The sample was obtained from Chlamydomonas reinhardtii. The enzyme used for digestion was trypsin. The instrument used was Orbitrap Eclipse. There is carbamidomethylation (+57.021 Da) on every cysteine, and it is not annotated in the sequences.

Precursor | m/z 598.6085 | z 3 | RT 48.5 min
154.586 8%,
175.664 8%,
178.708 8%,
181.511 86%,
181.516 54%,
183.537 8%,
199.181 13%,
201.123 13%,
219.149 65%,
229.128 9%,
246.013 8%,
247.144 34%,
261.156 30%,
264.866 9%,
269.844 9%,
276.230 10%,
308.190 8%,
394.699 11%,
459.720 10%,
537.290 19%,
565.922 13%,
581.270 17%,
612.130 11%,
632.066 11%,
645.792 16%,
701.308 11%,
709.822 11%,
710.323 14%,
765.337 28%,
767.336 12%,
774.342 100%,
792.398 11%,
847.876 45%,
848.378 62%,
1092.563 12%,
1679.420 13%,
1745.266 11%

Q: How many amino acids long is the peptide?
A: The peptide is 14 residues long.

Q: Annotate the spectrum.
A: 261.156 y2, 459.720 y7 2+, 581.270 y9 2+, 645.792 y10 2+, 774.342 y12 2+, 847.876 y13 2+, 247.144 b2, 709.822 b11 2+, 767.336 b12 2+, 765.337 y12-H2O 2+, 701.308 b11-NH3 2+, 219.149 a2, 710.323 b11 2+ M+1, 848.378 y13 2+ M+1

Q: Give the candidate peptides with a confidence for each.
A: VFEQEGWHYELDNK (99%)

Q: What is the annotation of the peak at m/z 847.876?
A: The peak at m/z 847.876 is y13 2+: the last 13 residues (FEQEGWHYELDNK), charge 2+.

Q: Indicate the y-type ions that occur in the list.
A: y2, y7, y9, y10, y12 and y13.

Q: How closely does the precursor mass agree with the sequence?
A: Using the theoretical m/z of 598.6092, one obtains an error of -1.1 ppm.